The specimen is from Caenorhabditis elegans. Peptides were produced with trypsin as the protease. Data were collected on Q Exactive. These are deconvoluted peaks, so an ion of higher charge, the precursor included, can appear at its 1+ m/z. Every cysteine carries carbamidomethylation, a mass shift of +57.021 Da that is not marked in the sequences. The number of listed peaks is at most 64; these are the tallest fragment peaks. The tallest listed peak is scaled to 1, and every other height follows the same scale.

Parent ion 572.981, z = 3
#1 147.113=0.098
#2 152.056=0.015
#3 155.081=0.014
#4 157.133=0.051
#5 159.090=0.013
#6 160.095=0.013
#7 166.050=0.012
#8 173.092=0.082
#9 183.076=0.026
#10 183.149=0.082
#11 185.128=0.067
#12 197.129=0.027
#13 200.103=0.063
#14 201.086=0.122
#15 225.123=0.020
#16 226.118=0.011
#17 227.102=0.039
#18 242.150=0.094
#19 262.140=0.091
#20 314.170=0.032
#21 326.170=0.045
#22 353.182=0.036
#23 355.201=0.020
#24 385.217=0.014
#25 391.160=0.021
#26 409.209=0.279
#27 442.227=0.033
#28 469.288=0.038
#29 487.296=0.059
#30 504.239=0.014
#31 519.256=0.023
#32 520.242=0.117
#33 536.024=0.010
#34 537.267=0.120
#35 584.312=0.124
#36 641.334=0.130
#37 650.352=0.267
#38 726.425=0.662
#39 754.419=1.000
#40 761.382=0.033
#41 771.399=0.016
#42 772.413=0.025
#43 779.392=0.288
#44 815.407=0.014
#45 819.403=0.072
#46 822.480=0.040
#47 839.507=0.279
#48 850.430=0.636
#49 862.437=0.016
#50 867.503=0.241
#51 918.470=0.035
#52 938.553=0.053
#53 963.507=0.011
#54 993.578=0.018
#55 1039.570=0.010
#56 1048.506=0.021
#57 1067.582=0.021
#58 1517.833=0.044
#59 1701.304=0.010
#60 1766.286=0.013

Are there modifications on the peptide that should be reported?
Yes; deamidation on N5.

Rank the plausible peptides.
AQLRN(deam)GLIAELQFDK
Estimated confidence: 98%
Alternative assignments: none found

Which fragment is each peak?
147.113 y1; 157.133 int IA-CO; 173.092 int AE-CO; 183.076 b2-NH3; 185.128 int IA; 200.103 b2; 201.086 int AE; 242.150 int QL; 262.140 y2; 314.170 int IAE; 385.217 int LRN(deam); 391.160 int QFD; 409.209 y3; 442.227 int AELQ; 469.288 b4; 519.256 y4-H2O; 520.242 y4-NH3; 537.267 y4; 584.312 b5; 641.334 b6; 650.352 y5; 726.425 a7; 754.419 b7; 761.382 y6-H2O; 779.392 y6; 839.507 a8; 850.430 y7; 867.503 b8; 963.507 y8; 1067.582 b10; 1517.833 y13